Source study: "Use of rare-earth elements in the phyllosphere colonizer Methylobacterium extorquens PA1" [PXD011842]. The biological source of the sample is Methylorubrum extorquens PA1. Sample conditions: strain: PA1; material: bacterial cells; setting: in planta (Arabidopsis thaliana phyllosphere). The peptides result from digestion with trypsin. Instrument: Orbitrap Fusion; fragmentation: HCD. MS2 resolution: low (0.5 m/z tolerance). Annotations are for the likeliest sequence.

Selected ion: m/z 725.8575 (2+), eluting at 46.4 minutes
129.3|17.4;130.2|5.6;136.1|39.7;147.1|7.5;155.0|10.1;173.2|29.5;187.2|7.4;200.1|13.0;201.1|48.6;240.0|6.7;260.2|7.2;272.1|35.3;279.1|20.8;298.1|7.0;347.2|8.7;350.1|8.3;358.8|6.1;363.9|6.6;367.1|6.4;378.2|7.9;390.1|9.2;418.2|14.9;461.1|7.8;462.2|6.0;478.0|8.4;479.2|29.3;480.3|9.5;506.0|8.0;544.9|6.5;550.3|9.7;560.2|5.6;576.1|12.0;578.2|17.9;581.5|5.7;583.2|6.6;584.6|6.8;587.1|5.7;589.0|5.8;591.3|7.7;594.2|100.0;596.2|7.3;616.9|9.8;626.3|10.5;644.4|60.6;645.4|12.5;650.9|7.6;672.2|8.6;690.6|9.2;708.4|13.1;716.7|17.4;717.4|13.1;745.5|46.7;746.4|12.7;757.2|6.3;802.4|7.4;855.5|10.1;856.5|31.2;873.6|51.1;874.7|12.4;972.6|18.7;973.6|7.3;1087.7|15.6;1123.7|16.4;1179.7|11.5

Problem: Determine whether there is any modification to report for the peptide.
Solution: No, there is none to report.

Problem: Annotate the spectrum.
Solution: 147.1 -> y_1 +K; 260.2 -> y_2 +L; 347.2 -> y_3 +S; 418.2 -> y_4 +A; 644.4 -> y_6 +PE; 745.5 -> y_7 +T; 873.6 -> y_8 +Q; 972.6 -> y_9 +V; 1087.7 -> y_10 +D; 690.6 -> y_12^2+ +EY; 201.1 -> b_2 +AE; 479.2 -> b_4 +YD; 578.2 -> b_5 +V; 855.5 -> y_8-18; 478.0 -> y_9-18^2+; 616.9 -> y_11-18^2+; 461.1 -> b_4-18; 560.2 -> b_5-18; 173.2 -> a_2; 550.3 -> a_5; 716.7 -> parent-18^2+; 136.1 -> imm(Y); 480.3 -> b_4 M+1; 645.4 -> y_6 M+1; 746.4 -> y_7 M+1; 874.7 -> y_8 M+1; 973.6 -> y_9 M+1

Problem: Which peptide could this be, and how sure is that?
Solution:
1) AEYDVQTPEASLK, 99%

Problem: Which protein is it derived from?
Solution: Xanthine dehydrogenase family protein molybdopterin-binding subunit (KEC54_20665, A0AAX3WBH9), residues 133 to 145; it is shared, with other genes numbering 2.